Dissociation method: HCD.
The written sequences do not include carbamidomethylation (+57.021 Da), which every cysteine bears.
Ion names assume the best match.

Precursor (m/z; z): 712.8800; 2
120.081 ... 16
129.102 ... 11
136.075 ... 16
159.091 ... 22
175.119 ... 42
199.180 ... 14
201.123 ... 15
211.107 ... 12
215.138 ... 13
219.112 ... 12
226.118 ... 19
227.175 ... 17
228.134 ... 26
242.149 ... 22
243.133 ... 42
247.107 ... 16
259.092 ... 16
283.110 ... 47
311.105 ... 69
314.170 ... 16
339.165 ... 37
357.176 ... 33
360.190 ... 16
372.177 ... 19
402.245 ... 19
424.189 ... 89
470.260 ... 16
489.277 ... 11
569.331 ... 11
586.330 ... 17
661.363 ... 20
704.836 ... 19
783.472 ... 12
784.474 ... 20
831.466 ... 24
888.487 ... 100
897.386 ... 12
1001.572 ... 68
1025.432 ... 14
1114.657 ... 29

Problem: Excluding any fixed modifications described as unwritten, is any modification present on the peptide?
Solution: Yes, it carries oxidation on M1.

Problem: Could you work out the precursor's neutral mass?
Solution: The expression (m/z − 1.00728) × 2 evaluates to 1423.745 Da.

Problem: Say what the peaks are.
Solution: 175.119 is y1, 489.277 is y5, 661.363 is y7, 831.466 is y9, 888.487 is y10, 1001.572 is y11, 1114.657 is y12, 311.105 is b2, 424.189 is b3, 247.107 is b2-CH4SO, 360.190 is b3-CH4SO, 283.110 is a2, 199.180 is internal LL-CO, 201.123 is internal VT, 215.138 is internal LT, 227.175 is internal LL, 228.134 is internal LGG, 136.075 is imm. Y

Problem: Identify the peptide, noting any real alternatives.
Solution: M(+15.99)YLLGGLTAGGVTR
Confidence: 99%